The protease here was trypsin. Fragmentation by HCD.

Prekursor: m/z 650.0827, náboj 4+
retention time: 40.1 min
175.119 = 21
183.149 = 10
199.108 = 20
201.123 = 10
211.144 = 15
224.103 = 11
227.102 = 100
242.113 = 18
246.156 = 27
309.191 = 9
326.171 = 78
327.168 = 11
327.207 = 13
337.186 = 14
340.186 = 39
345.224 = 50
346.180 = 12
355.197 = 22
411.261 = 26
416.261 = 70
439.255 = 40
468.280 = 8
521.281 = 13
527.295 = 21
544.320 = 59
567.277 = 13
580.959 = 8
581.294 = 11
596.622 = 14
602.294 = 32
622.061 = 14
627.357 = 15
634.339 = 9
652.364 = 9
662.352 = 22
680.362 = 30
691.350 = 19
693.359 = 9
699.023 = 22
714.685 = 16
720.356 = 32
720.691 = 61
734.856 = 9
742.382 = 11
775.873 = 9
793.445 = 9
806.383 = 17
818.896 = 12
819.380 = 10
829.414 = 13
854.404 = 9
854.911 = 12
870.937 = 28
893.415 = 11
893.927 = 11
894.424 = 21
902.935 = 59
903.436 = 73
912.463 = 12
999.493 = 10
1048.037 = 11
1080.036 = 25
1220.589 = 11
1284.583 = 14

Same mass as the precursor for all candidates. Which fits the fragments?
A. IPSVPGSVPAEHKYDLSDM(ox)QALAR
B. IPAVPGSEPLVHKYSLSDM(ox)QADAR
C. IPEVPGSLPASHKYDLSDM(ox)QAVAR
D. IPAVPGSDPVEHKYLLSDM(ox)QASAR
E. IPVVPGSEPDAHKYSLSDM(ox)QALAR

Answer: C, IPEVPGSLPASHKYDLSDM(ox)QAVAR. The b and y ion matches total 3 for A, 4 for B, 21 for C, 3 for D and 3 for E.

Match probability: 0.99
Assigned peaks: 175.119 = y1, 246.156 = y2, 345.224 = y3, 416.261 = y4, 544.320 = y5, 691.350 = y6, 346.180 = y6 2+, 806.383 = y7, 893.415 = y8, 1284.583 = y11, 818.896 = y14 2+, 854.404 = y15 2+, 902.935 = y16 2+, 602.294 = y16 3+, 1080.036 = y20 2+, 720.356 = y20 3+, 211.144 = b2, 340.186 = b3, 439.255 = b4, 680.362 = b7, 793.445 = b8, 527.295 = y5-NH3, 627.357 = y6-CH4SO, 742.382 = y7-CH4SO, 829.414 = y8-CH4SO, 1220.589 = y11-CH4SO, 870.937 = y16-CH4SO 2+, 893.927 = y16-H2O 2+, 894.424 = y16-NH3 2+, 1048.037 = y20-CH4SO 2+, 662.352 = b7-H2O, 183.149 = a2, 411.261 = a4, 652.364 = a7, 199.108 = int. PE-CO, 201.123 = int. SL, 224.103 = int. PGS-H2O, 227.102 = int. PE, 242.113 = int. PGS, 326.171 = int. PEV, 355.197 = int. PGSL, 521.281 = int. PASHK, 567.277 = int. PEVPGS, 720.691 = y20 3+ iso1, 854.911 = y15 2+ iso1, 903.436 = y16 2+ iso1